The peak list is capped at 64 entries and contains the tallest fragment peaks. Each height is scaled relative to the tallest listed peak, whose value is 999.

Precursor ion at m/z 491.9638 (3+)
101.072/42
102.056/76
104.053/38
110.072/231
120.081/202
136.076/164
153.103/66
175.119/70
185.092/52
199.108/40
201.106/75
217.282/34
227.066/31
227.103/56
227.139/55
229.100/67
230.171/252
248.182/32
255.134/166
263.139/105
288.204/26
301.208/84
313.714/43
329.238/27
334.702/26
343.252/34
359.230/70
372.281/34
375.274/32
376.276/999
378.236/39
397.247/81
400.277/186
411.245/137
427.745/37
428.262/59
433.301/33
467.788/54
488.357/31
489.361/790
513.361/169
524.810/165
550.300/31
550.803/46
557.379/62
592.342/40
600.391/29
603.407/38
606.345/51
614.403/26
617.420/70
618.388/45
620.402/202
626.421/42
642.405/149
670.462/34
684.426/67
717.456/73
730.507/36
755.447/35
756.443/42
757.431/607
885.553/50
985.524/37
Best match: (tmt)-AVLEDPMLK(tmt)
P(correct): 99%
Also possible: none found
PTMs: a TMT 6/10/11-plex tag on the N-terminus and a TMT 6/10/11-plex tag on K9 | Molecular formula: C61[13C]8H118N12[15N]2O18S | Calculated monoisotopic mass: 1472.8678 Da | Intensity explained: 57% | Cleavages seen: 8 of 8 | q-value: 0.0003 | Species: Rattus norvegicus | Order taken from the database: none
What each peak is: 102.056 -> imm(E), 104.053 -> imm(M), 201.106 -> PM-CO internal, 229.100 -> PM internal, 230.171 -> cleaved tag, 301.208 -> b_1, 359.230 -> y_4++, 372.281 -> a_2, 376.276 -> y_1, 400.277 -> b_2, 489.361 -> y_2, 513.361 -> b_3, 620.402 -> y_3, 642.405 -> b_4, 717.456 -> y_4, 757.431 -> b_5, 985.524 -> b_7

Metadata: Species: Rattus norvegicus. Sample details: material: adenohypophysis; multiplexed conditions: negative control and GnRH (gonadorelin) treated. The digesting enzyme was trypsin. Fragmentation: HCD; instrument: Q Exactive HF.